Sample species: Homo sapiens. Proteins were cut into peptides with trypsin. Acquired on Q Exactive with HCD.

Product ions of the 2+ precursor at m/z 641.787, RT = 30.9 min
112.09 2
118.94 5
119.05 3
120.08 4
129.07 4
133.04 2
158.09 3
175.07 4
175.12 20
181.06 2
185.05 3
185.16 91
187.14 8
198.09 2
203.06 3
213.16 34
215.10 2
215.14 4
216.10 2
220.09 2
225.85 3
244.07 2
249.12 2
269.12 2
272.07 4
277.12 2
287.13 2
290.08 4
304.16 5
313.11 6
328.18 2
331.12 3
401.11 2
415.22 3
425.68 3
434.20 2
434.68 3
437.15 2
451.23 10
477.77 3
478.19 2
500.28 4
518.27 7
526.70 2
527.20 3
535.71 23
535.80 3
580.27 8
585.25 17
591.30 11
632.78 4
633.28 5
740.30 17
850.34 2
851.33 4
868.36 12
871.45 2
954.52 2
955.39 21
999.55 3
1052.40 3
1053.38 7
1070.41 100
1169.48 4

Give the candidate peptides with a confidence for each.
LVN(+0.98)SQC(+57.02)EFER (almost certain)

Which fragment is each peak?
m/z 112.09: imm. R-17
m/z 120.08: imm. F
m/z 133.04: imm. C(cam)
m/z 158.09: y1-17
m/z 175.07: N(+0.98)S-28 internal
m/z 175.12: y1
m/z 185.05: N(+0.98)S-18 internal
m/z 185.16: a2
m/z 198.09: SQ-18 internal
m/z 203.06: N(+0.98)S internal
m/z 213.16: b2
m/z 215.10: VN(+0.98) internal
m/z 216.10: SQ internal
m/z 249.12: EF-28 internal
m/z 272.07: C(+57.02)E-18 internal
m/z 277.12: EF internal
m/z 287.13: y2-17
m/z 290.08: C(+57.02)E internal
m/z 304.16: y2
m/z 313.11: N(+0.98)SQ-18 internal
m/z 328.18: b3
m/z 331.12: N(+0.98)SQ internal
m/z 415.22: b4
m/z 425.68: y6-18^2
m/z 434.20: y3-17
m/z 434.68: y6^2
m/z 437.15: C(+57.02)EF internal
m/z 451.23: y3
m/z 478.19: y7^2
m/z 526.70: y8-18^2
m/z 527.20: y8-17^2
m/z 535.71: y8^2
m/z 580.27: y4
m/z 585.25: y9^2
m/z 632.78: parent-18^2
m/z 633.28: parent-17^2
m/z 740.30: y5
m/z 850.34: y6-18
m/z 851.33: y6-17
m/z 868.36: y6
m/z 955.39: y7
m/z 1052.40: y8-18
m/z 1053.38: y8-17
m/z 1070.41: y8
m/z 1169.48: y9

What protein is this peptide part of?
Bromodomain-containing protein 7 (BRD7, Q9NPI1), residues 333 to 342.

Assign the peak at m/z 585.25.
Assignment for m/z 585.25: y9^2, i.e. the last 9 residues (VNSQCEFER), charge 2+.